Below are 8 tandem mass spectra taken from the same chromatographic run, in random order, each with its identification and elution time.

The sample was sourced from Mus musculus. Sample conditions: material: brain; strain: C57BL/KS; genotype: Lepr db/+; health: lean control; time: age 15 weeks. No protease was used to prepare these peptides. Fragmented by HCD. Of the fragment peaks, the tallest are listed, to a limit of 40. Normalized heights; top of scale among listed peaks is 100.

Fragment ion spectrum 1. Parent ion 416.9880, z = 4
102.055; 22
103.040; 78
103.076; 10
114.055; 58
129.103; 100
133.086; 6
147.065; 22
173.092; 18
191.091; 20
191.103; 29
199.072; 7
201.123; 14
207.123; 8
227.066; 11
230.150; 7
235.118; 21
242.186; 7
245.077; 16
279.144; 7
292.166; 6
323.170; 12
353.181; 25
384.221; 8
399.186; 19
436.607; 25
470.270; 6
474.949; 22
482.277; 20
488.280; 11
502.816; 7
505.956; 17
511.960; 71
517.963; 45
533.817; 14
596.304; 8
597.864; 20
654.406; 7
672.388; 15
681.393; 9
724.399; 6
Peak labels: 114.06 b1, 517.96 y13+++, 191.10 y2, 436.61 y11+++, 102.06 imm(E), 474.95 y12+++, 597.86 y10++, 173.09 y2-H2O, 533.82 y9++, 596.30 y5, 654.41 y11++, 724.40 y6
Sequences that fit: {"[+42.0106]-AEDIKTKIKNYKTA": "very high"}
Eluted at 36.8 min

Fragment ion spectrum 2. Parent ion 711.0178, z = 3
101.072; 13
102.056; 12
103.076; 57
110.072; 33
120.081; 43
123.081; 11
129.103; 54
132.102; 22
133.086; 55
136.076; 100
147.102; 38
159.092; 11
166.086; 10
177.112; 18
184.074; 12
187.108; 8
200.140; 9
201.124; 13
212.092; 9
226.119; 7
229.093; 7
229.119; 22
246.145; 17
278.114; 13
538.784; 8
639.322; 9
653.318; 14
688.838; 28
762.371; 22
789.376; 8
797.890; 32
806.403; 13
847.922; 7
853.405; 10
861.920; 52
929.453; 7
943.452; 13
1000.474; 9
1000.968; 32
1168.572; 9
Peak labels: 136.08 imm(Y), 861.92 b16++, 120.08 imm(F), 110.07 imm(H), 797.89 b15++, 688.84 b13++, 229.12 y2-NH3, 132.10 y1, 762.37 b14++, 246.15 y2, 653.32 b12++, 101.07 imm(Q), 943.45 b17++, 278.11 YN internal, 102.06 imm(E), 853.41 b16-NH3++, 1168.57 b11, 1000.47 b18++, 789.38 b15-NH3++, 229.09 b2
Sequences that fit: {"NNDNLLREGAAHAFAQYNL": "very high"}
Eluted at 76.6 min

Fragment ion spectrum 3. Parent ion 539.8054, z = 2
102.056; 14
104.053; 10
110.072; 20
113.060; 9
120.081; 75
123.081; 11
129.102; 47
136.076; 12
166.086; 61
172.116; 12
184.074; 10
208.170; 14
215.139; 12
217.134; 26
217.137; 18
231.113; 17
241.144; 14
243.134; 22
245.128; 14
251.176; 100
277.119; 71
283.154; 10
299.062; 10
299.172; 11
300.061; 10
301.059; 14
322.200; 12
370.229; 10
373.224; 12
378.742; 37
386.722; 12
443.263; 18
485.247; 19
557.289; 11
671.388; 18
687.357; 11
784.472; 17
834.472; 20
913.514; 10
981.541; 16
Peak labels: 120.08 imm(F), 277.12 y2-H2O, 166.09 y1, 217.13 a2, 834.47 y7, 671.39 b6, 784.47 b7, 981.54 y8, 245.13 b2, 102.06 imm(E), 373.22 b3, 299.17 QGL internal, 913.51 b8
Sequences that fit: {"PFKQGLLEF": "very high"}
Eluted at 71.5 min

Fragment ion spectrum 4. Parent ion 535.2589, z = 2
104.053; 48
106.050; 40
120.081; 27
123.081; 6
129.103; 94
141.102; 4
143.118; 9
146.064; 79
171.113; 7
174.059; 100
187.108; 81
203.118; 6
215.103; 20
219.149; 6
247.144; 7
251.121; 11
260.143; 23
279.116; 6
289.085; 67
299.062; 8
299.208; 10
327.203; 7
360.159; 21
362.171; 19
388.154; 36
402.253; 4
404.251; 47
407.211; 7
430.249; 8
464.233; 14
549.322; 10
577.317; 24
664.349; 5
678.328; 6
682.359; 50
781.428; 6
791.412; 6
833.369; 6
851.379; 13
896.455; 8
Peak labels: 174.06 b1, 187.11 DV-CO internal, 146.06 a1, 289.09 b2, 682.36 y6, 104.05 imm(M), 404.25 y4, 106.05 y1, 388.15 b3, 120.08 imm(F), 260.14 MK internal, 360.16 a3, 215.10 DV internal, 362.17 DVF internal, 464.23 FMKG internal, 851.38 b7, 251.12 FM-CO internal, 299.21 KGL internal, 143.12 GL-CO internal, 896.46 y8, 430.25 MKGL internal, 171.11 GL internal, 407.21 FMK internal, 247.14 VF internal, 219.15 VF-CO internal, 833.37 b7-H2O, 781.43 y7, 279.12 FM internal, 664.35 y6-H2O
Sequences that fit: {"[+42.0106]-MDVFMKGLS": "very high"}
Eluted at 101.3 min

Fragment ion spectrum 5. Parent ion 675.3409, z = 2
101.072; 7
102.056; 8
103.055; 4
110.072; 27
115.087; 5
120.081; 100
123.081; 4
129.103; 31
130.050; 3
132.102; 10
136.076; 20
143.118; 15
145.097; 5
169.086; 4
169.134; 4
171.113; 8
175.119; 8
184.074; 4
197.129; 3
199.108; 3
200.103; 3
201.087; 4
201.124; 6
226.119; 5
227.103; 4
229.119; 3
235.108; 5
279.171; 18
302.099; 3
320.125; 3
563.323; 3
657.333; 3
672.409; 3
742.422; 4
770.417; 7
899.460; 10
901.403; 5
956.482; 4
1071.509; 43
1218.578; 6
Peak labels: 120.08 imm(F), 1071.51 b10, 279.17 y2, 143.12 a2, 899.46 b8, 132.10 y1, 102.06 imm(E), 171.11 b2, 770.42 b7, 1218.58 b11, 742.42 a7, 956.48 b9, 302.10 EGD internal, 657.33 b6, 320.13 GDF internal
Sequences that fit: {"GLNDRTIEGDFL": "very high"}
Eluted at 69.7 min

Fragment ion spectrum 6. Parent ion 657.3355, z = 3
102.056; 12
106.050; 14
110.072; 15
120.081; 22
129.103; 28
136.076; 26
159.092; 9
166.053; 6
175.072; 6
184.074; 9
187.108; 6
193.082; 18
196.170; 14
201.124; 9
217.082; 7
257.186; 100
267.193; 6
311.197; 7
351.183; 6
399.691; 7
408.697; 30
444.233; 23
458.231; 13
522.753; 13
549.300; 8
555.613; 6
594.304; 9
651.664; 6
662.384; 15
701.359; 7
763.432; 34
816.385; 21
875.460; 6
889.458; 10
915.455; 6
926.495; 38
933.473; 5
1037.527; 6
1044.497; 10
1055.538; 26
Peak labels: 926.50 y8, 763.43 y7, 408.70 b7++, 1055.54 y9, 136.08 imm(Y), 816.39 b7, 193.08 y2, 662.38 y6, 106.05 y1, 522.75 b9++, 458.23 b8++, 102.06 a1, 1044.50 b9, 889.46 b15++, 201.12 SL internal, 549.30 y5, 399.69 b7-H2O++, 701.36 b6, 217.08 SE internal, 175.07 y2-H2O, 915.46 b8, 1037.53 y9-H2O, 351.18 b6++, 651.66 precursor-NH3+++
Sequences that fit: {"[+42.0106]-SRKASEDVEYTLRSLSS": "very high"}
Eluted at 66.0 min

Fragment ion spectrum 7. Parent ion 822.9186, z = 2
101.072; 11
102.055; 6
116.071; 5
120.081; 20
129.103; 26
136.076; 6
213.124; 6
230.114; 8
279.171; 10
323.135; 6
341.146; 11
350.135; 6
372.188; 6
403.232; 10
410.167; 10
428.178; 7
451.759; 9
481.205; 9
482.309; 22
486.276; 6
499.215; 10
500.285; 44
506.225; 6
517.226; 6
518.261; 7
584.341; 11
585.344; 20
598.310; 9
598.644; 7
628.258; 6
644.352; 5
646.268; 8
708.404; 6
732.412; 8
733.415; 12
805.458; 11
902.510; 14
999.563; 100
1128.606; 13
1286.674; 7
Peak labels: 999.56 y9, 500.29 y9++, 482.31 y4, 902.51 y8, 1128.61 y10, 341.15 b3-H2O, 805.46 y7, 101.07 imm(Q), 499.22 b5-H2O, 403.23 y7++, 451.76 y8++, 230.11 TQ internal, 646.27 b6, 1286.67 y12, 518.26 PPPPE internal, 428.18 b4-H2O, 102.06 a1, 628.26 b6-H2O, 708.40 y6, 517.23 b5
Sequences that fit: {"ETQSAEPPPPEPPRI": "very high"}
Eluted at 42.6 min

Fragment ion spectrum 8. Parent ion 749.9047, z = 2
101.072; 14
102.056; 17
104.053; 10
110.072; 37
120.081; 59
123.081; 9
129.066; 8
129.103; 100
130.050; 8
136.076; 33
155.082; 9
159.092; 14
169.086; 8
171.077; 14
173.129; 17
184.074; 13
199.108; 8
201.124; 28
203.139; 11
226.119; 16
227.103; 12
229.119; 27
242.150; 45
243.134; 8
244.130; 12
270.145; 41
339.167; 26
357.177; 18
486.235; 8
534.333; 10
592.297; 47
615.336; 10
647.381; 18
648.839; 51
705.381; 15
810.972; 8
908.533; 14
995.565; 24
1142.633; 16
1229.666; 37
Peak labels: 120.08 imm(F), 648.84 b12++, 592.30 b11++, 242.15 a3, 270.15 b3, 110.07 imm(H), 1229.67 y11, 339.17 b4-H2O, 995.57 y9, 357.18 b4, 102.06 imm(E), 226.12 GVS-H2O internal, 1142.63 y10, 705.38 b13++, 171.08 b2, 908.53 y8, 244.13 GVS internal, 203.14 y2, 615.34 y11++, 486.24 b5-H2O, 243.13 LE internal
Sequences that fit: {"[+42.0106]-AGVSFSGHRLELLA": "very high"}
Eluted at 80.2 min